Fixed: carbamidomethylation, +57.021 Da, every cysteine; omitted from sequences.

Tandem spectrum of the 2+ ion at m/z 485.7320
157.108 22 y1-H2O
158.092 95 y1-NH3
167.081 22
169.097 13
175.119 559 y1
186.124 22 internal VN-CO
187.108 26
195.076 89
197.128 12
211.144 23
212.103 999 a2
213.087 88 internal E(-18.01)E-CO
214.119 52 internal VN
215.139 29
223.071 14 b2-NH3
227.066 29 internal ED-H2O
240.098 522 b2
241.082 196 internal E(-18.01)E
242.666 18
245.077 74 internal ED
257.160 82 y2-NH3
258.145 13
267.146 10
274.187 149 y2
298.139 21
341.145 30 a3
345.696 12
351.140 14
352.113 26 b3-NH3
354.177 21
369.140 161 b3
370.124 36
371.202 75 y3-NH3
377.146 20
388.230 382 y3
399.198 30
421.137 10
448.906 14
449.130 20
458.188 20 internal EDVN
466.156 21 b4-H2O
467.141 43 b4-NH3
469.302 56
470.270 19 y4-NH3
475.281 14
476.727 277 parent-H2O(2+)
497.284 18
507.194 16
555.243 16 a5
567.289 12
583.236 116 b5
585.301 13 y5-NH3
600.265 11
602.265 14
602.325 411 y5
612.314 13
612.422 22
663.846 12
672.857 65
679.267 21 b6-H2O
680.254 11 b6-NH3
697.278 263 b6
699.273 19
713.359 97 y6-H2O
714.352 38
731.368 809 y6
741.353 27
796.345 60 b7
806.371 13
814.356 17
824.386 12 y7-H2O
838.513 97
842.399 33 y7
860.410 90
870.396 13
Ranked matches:
  QE(-18.01)EDVNVR: probable, 85%
Molecular formula: C39H63N13O16; Monoisotopic mass: 969.4516 Da; Mass error: -2.2 ppm; Backbone bonds with an ion: 6 of 7; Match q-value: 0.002; Residues whose order the peaks leave open: D4-V5

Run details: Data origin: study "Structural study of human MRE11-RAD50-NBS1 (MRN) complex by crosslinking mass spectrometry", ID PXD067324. Sample species: Homo sapiens. The protease used was trypsin. Which instrument? Orbitrap Exploris 480. Where isotope peaks gave a fragment's charge, it was converted to its singly charged m/z.